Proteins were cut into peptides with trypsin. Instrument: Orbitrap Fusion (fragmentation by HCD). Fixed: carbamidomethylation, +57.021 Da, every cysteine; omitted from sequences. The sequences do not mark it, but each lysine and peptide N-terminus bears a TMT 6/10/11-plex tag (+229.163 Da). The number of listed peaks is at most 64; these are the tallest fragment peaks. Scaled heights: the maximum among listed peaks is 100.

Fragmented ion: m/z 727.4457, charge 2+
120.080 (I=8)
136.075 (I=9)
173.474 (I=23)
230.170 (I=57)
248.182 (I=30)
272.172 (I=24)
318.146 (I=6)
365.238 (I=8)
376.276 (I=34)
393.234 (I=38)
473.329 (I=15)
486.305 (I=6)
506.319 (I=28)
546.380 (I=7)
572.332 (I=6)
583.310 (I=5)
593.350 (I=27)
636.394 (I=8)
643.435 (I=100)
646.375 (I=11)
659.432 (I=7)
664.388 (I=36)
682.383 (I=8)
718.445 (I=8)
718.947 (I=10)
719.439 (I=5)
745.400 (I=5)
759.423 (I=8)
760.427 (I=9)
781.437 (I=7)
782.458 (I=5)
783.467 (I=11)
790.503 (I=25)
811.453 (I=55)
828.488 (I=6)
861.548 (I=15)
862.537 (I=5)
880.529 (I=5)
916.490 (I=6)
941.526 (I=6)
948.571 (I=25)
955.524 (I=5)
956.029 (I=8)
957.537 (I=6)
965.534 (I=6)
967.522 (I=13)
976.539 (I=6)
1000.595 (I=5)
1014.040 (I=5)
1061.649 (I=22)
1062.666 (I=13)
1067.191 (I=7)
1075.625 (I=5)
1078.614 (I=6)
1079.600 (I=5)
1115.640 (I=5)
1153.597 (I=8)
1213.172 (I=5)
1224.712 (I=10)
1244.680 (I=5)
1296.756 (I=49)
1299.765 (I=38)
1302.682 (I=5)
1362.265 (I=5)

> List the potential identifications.
1. YLSAFPGLK | 0.99

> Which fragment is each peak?
376.276 y1, 546.380 y3, 643.435 y4, 790.503 y5, 861.548 y6, 948.571 y7, 1061.649 y8, 393.234 b1, 506.319 b2, 593.350 b3, 664.388 b4, 811.453 b5, 965.534 b7, 1078.614 b8, 646.375 b4-18, 365.238 a1, 636.394 a4, 783.467 a5, 718.445 prec-18(2+), 120.080 F immonium, 136.075 Y immonium, 230.170 whole tag, 718.947 prec-18(2+) M+1

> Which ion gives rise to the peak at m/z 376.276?
That's y1 at m/z 376.276, in other words the last residue (K), charge 1+.